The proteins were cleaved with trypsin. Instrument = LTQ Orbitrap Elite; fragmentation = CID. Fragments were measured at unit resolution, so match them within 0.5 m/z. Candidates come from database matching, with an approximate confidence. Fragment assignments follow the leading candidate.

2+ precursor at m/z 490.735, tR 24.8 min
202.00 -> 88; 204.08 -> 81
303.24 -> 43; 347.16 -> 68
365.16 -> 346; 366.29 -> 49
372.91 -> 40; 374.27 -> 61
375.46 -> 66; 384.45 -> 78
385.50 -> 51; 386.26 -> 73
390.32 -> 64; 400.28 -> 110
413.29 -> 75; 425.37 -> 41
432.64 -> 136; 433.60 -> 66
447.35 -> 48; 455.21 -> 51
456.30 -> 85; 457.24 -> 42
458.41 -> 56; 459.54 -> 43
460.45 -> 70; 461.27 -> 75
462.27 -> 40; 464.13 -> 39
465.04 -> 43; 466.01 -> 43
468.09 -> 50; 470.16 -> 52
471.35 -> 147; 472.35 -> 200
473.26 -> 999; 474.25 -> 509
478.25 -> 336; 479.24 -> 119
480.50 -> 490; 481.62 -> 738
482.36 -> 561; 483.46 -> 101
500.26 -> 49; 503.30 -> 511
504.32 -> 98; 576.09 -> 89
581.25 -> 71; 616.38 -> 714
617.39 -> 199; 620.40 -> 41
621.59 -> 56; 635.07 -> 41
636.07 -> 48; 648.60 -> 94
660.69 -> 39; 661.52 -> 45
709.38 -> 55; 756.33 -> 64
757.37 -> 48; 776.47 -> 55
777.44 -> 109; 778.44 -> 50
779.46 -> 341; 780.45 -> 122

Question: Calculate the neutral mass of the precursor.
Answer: Take the m/z, subtract 1.00728, multiply what remains by 2, and you get 979.455 Da.

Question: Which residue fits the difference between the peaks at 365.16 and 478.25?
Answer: The spacing comes out at 113.09. That corresponds to leucine or isoleucine (L/I), residue mass 113.08.

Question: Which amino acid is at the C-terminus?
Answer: It is arginine (R).

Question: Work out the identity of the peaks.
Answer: 303.24: y2 | 400.28: y3 | 503.30: y4 | 616.38: y5 | 779.46: y6 | 202.00: b2 | 365.16: b3 | 478.25: b4 | 581.25: b5 | 347.16: b3-H2O | 461.27: b4-NH3 | 481.62: parent-H2O++ | 366.29: b3 isotope | 479.24: b4 isotope | 504.32: y4 isotope | 617.39: y5 isotope | 780.45: y6 isotope

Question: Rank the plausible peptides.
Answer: NSYICPQR
Probability correct: 0.99

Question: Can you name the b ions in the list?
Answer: b2, b3, b4 and b5.

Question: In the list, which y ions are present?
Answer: y2, y3, y4, y5 and y6.

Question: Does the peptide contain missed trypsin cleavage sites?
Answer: Zero missed sites.

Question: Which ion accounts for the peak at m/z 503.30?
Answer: The ion y4 accounts for m/z 503.30: the last 4 residues (CPQR), charge 1+.